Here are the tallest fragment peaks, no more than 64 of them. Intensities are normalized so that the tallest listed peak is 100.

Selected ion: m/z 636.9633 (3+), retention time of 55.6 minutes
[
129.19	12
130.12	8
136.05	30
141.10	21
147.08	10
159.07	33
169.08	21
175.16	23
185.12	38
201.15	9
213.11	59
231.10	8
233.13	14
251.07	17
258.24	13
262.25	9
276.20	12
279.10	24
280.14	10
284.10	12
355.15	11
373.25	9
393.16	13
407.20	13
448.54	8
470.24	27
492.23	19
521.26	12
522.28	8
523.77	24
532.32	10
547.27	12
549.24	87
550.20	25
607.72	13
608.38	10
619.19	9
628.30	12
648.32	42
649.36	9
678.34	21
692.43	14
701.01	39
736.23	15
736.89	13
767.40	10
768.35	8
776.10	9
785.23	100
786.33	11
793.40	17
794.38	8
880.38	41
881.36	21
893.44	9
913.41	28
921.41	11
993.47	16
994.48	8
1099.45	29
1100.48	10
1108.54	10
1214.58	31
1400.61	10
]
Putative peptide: GAPDPAWDWQHVGPGYR - confident
Modified residues: none | Theoretical neutral mass: 1907.8703 Da | Matched intensity: 45% | Bonds covered: 11 of 16 | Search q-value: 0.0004 | Organism: Homo sapiens | Peptide ends: one end was not made by the enzyme
Fragment ions: y7 or y13(2+) = 785.23, y5 = 549.24, y6 = 648.32, y11(2+) = 701.01, Imm-W = 159.07, y10 = 1214.58, Imm-Y = 136.05, y9 = 1099.45, y8 = 913.41, y13(3+) = 523.77, y1 = 175.16, y4 = 492.23, y12(2+) = 736.23, y7(2+) = 393.16, y10(2+) = 607.72, y7-H2O = 767.40, y11 = 1400.61, y9 iso1 = 1100.48, y6 iso1 = 649.36

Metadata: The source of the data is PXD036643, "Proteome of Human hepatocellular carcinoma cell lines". Taxon: Homo sapiens. Cells lysed in T-PER with sonication, FASP trypsin digestion, high-pH reversed-phase tip fractionation into six fractions; nanoLC C18 80-min gradient on Orbitrap Fusion Lumos, DDA with HCD and ion-trap MS2. The peptides result from digestion with trypsin. Peptides were fragmented with HCD. The fragment scans are low resolution (about ±0.5 m/z).